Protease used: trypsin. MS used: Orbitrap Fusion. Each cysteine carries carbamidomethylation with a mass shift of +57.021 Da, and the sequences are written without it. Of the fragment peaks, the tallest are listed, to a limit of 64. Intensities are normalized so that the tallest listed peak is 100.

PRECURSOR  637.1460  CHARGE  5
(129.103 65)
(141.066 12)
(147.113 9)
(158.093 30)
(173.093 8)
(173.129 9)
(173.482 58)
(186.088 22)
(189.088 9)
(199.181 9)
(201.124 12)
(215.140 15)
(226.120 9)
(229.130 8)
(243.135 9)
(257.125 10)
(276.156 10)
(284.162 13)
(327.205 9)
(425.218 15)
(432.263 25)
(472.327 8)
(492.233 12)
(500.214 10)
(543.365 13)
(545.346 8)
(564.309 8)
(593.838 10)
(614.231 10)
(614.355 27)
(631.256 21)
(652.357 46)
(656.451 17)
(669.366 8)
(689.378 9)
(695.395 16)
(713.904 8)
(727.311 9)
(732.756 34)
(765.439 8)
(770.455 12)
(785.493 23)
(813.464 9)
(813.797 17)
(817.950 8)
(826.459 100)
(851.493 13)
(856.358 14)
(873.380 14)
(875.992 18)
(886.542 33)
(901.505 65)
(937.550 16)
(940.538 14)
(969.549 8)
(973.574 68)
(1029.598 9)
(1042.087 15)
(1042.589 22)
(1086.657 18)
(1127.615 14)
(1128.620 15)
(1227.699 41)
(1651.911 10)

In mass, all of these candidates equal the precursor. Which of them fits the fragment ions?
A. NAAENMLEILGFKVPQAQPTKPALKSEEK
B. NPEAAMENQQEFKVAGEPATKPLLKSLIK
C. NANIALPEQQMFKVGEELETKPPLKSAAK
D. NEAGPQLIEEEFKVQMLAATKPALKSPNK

A. Number of matched b and y ions: 20 for A, 2 for B, 2 for C and 1 for D.

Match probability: 99%
Fragment matches: y1-H2O 129.103 | y1 147.113 | a2 158.093 | b2 186.088 | int. LE-CO 215.140 | int. PQ 226.120 | a3 229.130 | int. LE 243.135 | b3 257.125 | y2 276.156 | int. PTK 327.205 | int. PQAQ 425.218 | int. GFKV 432.263 | y4 492.233 | b5 500.214 | b6-NH3 614.231 | y11++ 614.355 | b6 631.256 | y13++ 713.904 | b7-NH3 727.311 | y20+++ 732.756 | y21+++ 770.455 | y22+++ 813.464 | y22+++ isotope 813.797 | y15-NH3++ 817.950 | y15++ 826.459 | b8-NH3 856.358 | b8 873.380 | y16++ 875.992 | y8 901.505 | y9 1029.598 | y19++ 1042.087 | y19++ isotope 1042.589 | y11 1227.699 | y15 1651.911